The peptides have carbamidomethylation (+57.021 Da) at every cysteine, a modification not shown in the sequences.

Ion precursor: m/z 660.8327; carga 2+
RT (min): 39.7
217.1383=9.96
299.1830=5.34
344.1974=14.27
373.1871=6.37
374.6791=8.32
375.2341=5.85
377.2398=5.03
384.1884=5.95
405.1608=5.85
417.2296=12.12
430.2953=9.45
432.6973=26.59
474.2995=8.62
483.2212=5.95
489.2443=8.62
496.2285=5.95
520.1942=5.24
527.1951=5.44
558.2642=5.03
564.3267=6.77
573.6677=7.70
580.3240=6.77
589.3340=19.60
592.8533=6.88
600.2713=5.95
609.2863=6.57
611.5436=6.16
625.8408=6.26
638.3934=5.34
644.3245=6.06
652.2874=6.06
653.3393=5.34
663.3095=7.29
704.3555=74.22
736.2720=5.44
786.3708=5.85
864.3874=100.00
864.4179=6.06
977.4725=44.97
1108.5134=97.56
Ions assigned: b3 344.1974, y3 375.2341, int. MLC 405.1608, y7^2+ 432.6973, y4 474.2995, y8^2+ 489.2443, y5 589.3340, y6 704.3555, y7 864.3874, y8 977.4725, y9 1108.5134
Suggested sequence: LVMLCN(+0.98)DVSLR
Confidence: 0.99
Runners-up: none found
PTMs: deamidation on N6
Error: -5.2 ppm
Bonds covered: 7 of 10
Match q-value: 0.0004
Source protein: Fumarylacetoacetase superfamily protein (CCNA_02614, A0A0H3CB03)
Location: 163-173
Species: Caulobacter vibrioides
Observed mass: 1319.651 Da

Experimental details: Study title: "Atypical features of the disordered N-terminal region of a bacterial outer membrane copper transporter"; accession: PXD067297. Sample source (organism): Caulobacter vibrioides NA1000. Sample details: strain: NA1000; medium: PYE. The proteins were cleaved with trypsin. Spectra from timsTOF Pro.